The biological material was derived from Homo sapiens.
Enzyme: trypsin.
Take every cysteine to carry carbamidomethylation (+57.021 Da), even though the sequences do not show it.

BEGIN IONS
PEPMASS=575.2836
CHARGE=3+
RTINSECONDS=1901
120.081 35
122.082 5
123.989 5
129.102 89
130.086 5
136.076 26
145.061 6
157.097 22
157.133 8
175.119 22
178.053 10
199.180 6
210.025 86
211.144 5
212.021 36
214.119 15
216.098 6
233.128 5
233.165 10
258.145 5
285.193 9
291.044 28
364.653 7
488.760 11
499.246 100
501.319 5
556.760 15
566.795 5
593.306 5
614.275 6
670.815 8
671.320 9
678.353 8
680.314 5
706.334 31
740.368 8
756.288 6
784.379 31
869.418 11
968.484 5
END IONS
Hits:
#1 GVGVALDDPYENYRR [0.99]
Mods: none
Molecular formula: C75H114N22O25
Mass error: -2.1 ppm
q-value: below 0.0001
From protein: Calcium homeostasis endoplasmic reticulum protein (CHERP, Q8IWX8)
Location: 885-899
Taxon: Homo sapiens
Measured neutral mass: 1722.829 Da
Order not fixed by the main ion series: G1-V2, P9-R14
Fragment assignments: 129.102 (a2) | 136.076 (Y immonium) | 157.097 (b2) | 175.119 (y1) | 214.119 (b3) | 499.246 (y7++) | 556.760 (y8++) | 614.275 (y9++) | 670.815 (y10++) | 671.320 (y10++ iso1) | 706.334 (y11++) | 784.379 (y13++)